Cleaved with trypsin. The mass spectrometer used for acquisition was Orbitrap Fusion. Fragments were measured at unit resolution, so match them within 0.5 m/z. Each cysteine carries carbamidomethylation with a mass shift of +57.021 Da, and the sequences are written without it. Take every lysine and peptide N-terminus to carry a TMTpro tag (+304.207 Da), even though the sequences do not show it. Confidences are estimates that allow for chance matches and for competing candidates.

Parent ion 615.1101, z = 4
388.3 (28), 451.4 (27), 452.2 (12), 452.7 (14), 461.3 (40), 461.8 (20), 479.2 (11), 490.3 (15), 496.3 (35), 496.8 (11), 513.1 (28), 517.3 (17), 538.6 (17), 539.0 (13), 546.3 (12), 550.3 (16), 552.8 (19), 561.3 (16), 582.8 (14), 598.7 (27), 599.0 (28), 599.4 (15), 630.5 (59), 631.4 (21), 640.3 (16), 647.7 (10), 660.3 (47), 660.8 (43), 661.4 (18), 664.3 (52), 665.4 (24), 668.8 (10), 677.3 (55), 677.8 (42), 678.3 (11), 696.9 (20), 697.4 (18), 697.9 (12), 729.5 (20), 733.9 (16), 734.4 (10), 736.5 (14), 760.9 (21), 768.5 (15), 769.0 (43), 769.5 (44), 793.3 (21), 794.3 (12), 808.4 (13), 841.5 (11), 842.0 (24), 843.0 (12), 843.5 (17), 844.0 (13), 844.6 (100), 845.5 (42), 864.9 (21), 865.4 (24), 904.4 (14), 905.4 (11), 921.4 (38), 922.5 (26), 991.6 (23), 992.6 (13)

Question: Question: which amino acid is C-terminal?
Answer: Histidine (H)

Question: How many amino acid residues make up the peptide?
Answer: 16 amino acid residues.

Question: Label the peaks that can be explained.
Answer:
* 461.3 = y8++
* 479.2 = y4
* 517.3 = b2
* 550.3 = y5
* 630.5 = b3
* 631.4 = b3 M+1
* 664.3 = y6
* 665.4 = y6 M+1
* 677.3 = y9++
* 729.5 = b4
* 733.9 = y10++
* 769.5 = b8++
* 793.3 = y7
* 794.3 = y7 M+1
* 844.6 = b5
* 845.5 = b5 M+1
* 921.4 = y8
* 922.5 = y8 M+1
* 991.6 = b6
* 992.6 = b6 M+1

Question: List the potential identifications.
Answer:
1. VLLVDFLKQENAVSHH (almost certain, 99%)

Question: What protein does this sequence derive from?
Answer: Protein-glutamine gamma-glutamyltransferase 4 (TGM4, A0A5F8AHV0), residues 10 to 25 (not unique: other genes encoding it, 1).

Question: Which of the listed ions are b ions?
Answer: b2, b3, b4, b5, b6 and b8.

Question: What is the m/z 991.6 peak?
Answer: m/z 991.6: b6, the first 6 residues (VLLVDF), charge 1+.

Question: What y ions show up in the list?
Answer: y4, y5, y6, y7, y8, y9 and y10.